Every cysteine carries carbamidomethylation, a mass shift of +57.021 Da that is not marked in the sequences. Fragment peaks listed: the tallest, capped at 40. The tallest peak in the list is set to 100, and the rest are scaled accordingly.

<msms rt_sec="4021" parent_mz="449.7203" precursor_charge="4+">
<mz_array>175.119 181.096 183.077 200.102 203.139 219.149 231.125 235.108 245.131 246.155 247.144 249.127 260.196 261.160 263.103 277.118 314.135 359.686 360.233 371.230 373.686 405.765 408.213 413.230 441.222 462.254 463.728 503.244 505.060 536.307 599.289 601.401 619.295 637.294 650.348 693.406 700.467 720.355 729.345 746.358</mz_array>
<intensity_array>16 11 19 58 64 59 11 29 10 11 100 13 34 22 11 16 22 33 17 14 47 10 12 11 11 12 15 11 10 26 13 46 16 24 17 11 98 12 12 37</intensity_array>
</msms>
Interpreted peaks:
y2 +LK: 260.196
y4 +FE: 536.307
y5 +N: 650.348
b3 +KHF: 413.230
b5 +EG: 599.289
b6 +F: 746.358
b6^2: 373.686
y3-H2O: 371.230
y6-NH3: 720.355
y11-NH3^2: 619.295
b8-H2O^2: 463.728
int PTD: 314.135
Proposed peptides:
* KHFEGFPTDSNFELK	0.90
Elemental formula: C83H118N20O25
Calculated monoisotopic mass: 1794.8577 Da
Error: -3.1 ppm
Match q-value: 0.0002
Observed mass: 1794.852 Da
Stretches of unproven order: K1-F3, E4-G5, P7-S10, F12-E13, L14-K15

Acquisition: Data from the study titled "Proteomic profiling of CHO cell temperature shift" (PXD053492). The material is from Cricetulus griseus. Conditions of this sample: strain: CHO-K1 (monoclonal antibody producing); material: cells; medium: SFM-II; treatment: 37 °C (no shift). Proteins were subjected to digestion with trypsin. Spectra were acquired by HCD fragmentation; the instrument was Orbitrap Eclipse.